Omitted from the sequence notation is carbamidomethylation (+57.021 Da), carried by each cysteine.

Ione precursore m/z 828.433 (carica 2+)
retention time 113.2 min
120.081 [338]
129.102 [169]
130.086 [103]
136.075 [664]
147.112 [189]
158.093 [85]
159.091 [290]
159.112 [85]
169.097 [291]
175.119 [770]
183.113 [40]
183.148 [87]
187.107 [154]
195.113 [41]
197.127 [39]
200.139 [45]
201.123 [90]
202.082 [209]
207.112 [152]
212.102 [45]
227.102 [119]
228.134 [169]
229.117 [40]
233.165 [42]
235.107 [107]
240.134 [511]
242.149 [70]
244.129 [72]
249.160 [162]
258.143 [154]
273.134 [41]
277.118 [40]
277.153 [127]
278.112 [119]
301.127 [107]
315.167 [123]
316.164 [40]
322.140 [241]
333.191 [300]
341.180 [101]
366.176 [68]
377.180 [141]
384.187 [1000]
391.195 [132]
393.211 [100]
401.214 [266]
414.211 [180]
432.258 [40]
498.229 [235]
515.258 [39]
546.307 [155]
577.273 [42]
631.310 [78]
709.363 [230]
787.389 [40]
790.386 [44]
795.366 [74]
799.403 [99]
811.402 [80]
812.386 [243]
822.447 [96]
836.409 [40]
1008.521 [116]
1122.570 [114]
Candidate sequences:
* VSAYLNWIYNVWK - 99%
Chemical formula: C82H114N18O19
Calculated mass: 1654.8508 Da
Intensity explained: 44%
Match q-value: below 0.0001
Source protein: Transmembrane protease serine 4 (TMPRSS4, Q9NRS4)
Explained peaks:
y1-H2O 129.102
y1-NH3 130.086
Y immonium 136.075
y1 147.112
W immonium 159.091
a2 159.112
b2-H2O 169.097
b2 187.107
b3-H2O 240.134
b3 258.143
y2-NH3 316.164
int SAY 322.140
y2 333.191
int YNV 377.180
int YLN 391.195
int LNW 414.211
y3 432.258
y4 546.307
int YLNW 577.273
b6-NH3 631.310
y5 709.363
y6 822.447
y7 1008.521
y8 1122.570

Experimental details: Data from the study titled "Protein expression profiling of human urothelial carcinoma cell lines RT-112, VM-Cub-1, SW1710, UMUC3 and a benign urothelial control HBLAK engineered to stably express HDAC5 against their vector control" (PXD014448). This one is from Homo sapiens. Conditions of this sample: strain: RT-112; material: cultured cells; genotype: HDAC5 overexpression (lentiviral); health: urothelial carcinoma; medium: DMEM GlutaMAX with 10% fetal calf serum. The proteins underwent trypsin digestion. Run on Q Exactive, fragmented with HCD.